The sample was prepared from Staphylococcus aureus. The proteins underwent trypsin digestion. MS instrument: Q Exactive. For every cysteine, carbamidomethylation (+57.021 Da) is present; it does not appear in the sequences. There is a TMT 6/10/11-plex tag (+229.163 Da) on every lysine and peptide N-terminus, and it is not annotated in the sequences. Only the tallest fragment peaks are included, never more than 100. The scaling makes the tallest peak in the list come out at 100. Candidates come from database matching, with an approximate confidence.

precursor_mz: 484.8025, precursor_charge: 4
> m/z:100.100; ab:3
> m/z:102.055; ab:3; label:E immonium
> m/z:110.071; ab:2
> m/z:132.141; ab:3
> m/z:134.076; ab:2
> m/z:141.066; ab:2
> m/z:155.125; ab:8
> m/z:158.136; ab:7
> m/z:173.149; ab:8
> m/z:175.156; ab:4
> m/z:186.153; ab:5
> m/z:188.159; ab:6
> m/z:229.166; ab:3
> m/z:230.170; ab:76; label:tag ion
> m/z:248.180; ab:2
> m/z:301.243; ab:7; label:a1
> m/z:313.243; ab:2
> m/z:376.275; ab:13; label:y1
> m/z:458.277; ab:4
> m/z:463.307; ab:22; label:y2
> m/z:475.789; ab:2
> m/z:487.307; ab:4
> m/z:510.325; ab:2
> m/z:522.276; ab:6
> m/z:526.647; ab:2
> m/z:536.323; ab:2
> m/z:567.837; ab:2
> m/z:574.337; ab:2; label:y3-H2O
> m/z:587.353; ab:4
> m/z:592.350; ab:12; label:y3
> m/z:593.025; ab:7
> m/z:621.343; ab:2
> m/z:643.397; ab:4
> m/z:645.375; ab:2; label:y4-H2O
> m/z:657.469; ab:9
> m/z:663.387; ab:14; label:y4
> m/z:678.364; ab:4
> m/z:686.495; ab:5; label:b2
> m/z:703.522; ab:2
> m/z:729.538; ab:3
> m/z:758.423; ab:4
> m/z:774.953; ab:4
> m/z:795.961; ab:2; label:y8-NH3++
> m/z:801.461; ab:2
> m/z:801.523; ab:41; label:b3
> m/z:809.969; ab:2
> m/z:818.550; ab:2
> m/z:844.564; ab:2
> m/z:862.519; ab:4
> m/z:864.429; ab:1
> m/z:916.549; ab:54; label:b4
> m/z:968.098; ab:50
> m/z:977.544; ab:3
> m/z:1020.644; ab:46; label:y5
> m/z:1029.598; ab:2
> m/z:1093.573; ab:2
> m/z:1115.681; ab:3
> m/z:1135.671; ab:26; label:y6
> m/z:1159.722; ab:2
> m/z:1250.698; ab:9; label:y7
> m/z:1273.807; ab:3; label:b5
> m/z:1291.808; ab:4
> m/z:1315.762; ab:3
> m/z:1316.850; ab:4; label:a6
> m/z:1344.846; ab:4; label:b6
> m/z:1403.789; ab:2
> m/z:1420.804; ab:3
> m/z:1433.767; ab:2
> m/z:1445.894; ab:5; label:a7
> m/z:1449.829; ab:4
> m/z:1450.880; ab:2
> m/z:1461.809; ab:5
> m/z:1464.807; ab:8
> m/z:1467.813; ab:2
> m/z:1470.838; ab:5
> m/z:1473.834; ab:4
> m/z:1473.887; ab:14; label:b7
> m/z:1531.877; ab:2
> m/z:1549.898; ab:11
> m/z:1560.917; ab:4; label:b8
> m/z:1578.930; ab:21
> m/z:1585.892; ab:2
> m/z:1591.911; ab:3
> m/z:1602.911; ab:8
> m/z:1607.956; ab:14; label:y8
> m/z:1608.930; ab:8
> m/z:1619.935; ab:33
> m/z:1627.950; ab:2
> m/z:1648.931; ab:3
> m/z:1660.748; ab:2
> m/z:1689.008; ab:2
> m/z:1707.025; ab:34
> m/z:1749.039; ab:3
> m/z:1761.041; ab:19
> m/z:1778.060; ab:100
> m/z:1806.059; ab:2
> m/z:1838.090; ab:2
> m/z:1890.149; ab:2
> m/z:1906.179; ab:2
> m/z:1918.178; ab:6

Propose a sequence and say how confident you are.
1. VKDDKAESK [0.99]

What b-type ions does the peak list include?
b2, b3, b4, b5, b6, b7 and b8.

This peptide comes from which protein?
Zinc ABC transporter substrate-binding protein (CNH36_13450, A0AAU8X114), residues 327 to 335; number of other genes with the same peptide: 5.

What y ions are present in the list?
y1, y2, y3, y4, y5, y6, y7 and y8.